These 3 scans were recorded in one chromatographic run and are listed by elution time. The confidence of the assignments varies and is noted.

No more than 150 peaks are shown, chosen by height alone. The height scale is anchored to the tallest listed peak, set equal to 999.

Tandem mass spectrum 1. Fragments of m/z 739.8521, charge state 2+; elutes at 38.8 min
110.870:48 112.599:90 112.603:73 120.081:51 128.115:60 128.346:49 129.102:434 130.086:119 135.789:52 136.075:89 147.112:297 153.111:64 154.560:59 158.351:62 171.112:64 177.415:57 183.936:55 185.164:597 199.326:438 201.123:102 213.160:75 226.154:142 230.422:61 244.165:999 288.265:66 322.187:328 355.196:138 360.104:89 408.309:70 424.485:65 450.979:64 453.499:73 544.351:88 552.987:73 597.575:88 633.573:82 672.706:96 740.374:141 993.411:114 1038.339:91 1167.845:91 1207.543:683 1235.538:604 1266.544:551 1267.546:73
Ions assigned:
y1-H2O 129.102
y1-NH3 130.086
y1 147.112
internal IG 171.112
a2 185.164
b2 213.160
y2-H2O 226.154
y2 244.165
y3-H2O 355.196
b9 993.411
a11 1207.543
b11 1235.538
y11 1266.544
y11 iso1 1267.546
Assignment: VIGEAEENEIEPK + a sodium ion in place of a proton (+21.982 Da) (site open) (confidence 0.40)
Observed mass: 1477.690 Da

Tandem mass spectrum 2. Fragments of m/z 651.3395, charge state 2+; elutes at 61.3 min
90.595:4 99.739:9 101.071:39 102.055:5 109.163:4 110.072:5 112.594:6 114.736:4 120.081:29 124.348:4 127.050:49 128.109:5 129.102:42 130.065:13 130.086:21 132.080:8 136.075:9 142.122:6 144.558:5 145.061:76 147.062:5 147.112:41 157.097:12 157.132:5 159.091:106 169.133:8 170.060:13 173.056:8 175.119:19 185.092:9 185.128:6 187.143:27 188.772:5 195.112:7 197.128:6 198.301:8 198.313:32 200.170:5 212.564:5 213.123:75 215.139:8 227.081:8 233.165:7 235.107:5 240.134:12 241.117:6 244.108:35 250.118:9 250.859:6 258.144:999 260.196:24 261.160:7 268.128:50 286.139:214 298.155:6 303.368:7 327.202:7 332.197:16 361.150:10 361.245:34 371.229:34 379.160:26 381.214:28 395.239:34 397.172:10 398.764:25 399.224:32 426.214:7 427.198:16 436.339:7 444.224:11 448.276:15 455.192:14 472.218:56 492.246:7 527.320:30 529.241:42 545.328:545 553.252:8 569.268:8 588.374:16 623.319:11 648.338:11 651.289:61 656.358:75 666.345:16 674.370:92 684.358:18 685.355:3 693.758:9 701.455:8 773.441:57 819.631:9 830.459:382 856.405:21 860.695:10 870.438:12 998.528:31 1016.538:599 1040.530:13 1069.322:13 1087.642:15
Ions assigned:
immonium E 102.055
y1-H2O 129.102
y1-NH3 130.086
a1 145.061
y1 147.112
internal GV 157.097
immonium W 159.091
b1 173.056
internal PS 185.092
internal TI-CO 187.143
internal TI-H2O 197.128
internal TI 215.139
internal WG 244.108
a2 258.144
y2 260.196
b2-H2O 268.128
b2 286.139
y3 361.245
internal PSTI 399.224
a3 444.224
y4 448.276
b3 472.218
y5-H2O 527.320
b4 529.241
y5 545.328
y6-H2O 656.358
y6 674.370
y7 773.441
y8 830.459
y9-H2O 998.528
y9 1016.538
Assignment: [+57.0215]-DIWGVEPSTIK (confidence 0.55) or D[+57.0215]IWGVEPSTIK (confidence 0.10)
Localization is not certain.
Observed mass: 1300.664 Da

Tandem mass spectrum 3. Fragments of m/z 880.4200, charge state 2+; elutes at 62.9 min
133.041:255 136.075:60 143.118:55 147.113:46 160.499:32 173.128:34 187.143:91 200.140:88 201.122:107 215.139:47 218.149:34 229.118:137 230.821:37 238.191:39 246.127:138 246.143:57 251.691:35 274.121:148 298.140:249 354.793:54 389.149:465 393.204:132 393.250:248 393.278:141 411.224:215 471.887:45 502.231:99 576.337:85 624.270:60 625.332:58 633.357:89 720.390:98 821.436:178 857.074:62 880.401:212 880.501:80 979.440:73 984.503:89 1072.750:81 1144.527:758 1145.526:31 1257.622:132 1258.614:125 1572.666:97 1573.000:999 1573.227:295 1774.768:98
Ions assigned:
immonium Y 136.075
y1 147.113
y2-H2O 200.140
a2 201.122
y2 218.149
b2 229.118
internal LC[+57.0215]-CO 246.127
internal LC[+57.0215] 274.121
b3 389.149
y9(2+) 411.224
b4 502.231
y6 576.337
y7 633.357
y8 720.390
y9 821.436
y10 984.503
y11 1144.527
y11 iso1 1145.526
y12 1257.622
Assignment: DLC[+57.0215]LIC[+57.0215]YTSGSTGLAK with an M+1 precursor (confidence 0.99)
Modifications: carbamidomethylation on C3 and carbamidomethylation on C6; Monoisotopic mass: 1757.8328 Da; Observed mass: 1758.825 Da (M+1 peak); Residues the ladder does not order: D1-L2, S11-L14

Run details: The sample material stems from Schistosoma mansoni. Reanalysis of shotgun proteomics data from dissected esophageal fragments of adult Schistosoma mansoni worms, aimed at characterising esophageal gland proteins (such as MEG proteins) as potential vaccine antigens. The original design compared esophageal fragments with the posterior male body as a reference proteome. Sample details: material: esophageal fragment of adult worm; time: adult, 45 days after mouse infection. The sample was digested using trypsin. The peptides were measured on Q Exactive HF.